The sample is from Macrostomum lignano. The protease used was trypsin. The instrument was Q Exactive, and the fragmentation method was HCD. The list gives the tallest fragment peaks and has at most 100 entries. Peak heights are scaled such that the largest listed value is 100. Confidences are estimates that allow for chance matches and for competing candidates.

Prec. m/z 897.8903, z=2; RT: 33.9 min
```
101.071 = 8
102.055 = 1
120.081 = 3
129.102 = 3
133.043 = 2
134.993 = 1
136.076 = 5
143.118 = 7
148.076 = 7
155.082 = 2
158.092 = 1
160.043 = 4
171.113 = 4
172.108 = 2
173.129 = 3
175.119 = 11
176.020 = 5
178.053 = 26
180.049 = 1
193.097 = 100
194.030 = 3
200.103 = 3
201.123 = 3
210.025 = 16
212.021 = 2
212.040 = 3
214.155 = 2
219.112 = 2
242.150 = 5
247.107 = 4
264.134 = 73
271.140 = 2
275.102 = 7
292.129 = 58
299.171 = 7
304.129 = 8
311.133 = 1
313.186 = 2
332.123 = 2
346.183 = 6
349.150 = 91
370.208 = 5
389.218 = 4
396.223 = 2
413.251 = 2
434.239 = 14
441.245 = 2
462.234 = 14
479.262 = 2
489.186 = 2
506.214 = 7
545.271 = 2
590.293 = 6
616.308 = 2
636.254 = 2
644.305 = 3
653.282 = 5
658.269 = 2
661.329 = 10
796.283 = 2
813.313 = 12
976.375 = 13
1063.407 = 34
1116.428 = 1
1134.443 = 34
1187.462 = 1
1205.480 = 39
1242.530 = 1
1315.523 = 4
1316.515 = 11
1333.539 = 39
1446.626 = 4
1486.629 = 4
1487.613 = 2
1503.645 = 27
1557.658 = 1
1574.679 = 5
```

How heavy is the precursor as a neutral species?
1793.766 Da, i.e. (m/z − 1.00728) × 2.

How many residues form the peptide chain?
Length: 15 residues.

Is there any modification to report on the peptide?
Yes. To be listed: carbamidomethylation on the N-terminus, carbamidomethylation on C10 and carbamidomethylation on C12.

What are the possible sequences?
#1 [+57.0215]-YAGIQAASYC[+57.0215]FC[+57.0215]GNR - probable, 85%

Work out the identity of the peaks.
{"Q immonium": 101.071, "F immonium": 120.081, "C(cam) immonium": 133.043, "Y immonium": 136.076, "GI-CO internal": 143.118, "y1-NH3": 158.092, "GI internal": 171.113, "QA-CO internal": 172.108, "y1": 175.119, "a1": 193.097, "QA internal": 200.103, "IQ-CO internal": 214.155, "IQ internal": 242.150, "a2": 264.134, "QAA internal": 271.140, "b2": 292.129, "GIQ internal": 299.171, "IQA internal": 313.186, "y3": 346.183, "b3": 349.150, "AGIQ internal": 370.208, "a4": 434.239, "b4": 462.234, "y4-NH3": 489.186, "y4": 506.214, "b5": 590.293, "y5-NH3": 636.254, "b6-NH3": 644.305, "y5": 653.282, "y11-H2O++": 658.269, "b6": 661.329, "y6-NH3": 796.283, "y6": 813.313, "y7": 976.375, "y8": 1063.407, "y9-H2O": 1116.428, "y9": 1134.443, "y10-H2O": 1187.462, "y10": 1205.480, "y11-H2O": 1315.523, "y11-NH3": 1316.515, "y11": 1333.539, "y12": 1446.626, "y13-NH3": 1486.629, "y13": 1503.645, "y14-NH3": 1557.658, "y14": 1574.679}

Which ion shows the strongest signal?
The peak at m/z 193.097 is the ion a1, which here means the first residue (Y), charge 1+, minus CO.

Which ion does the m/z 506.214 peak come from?
At m/z 506.214: y4, corresponding to the last 4 residues (CGNR), charge 1+.

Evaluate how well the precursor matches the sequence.
Calculation gives m/z 897.8880, hence an error of +2.6 ppm.

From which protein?
WSC domain-containing protein (BOX15_Mlig032065g1, A0A267G580), residues 68 to 82; it is shared, with other genes numbering 4.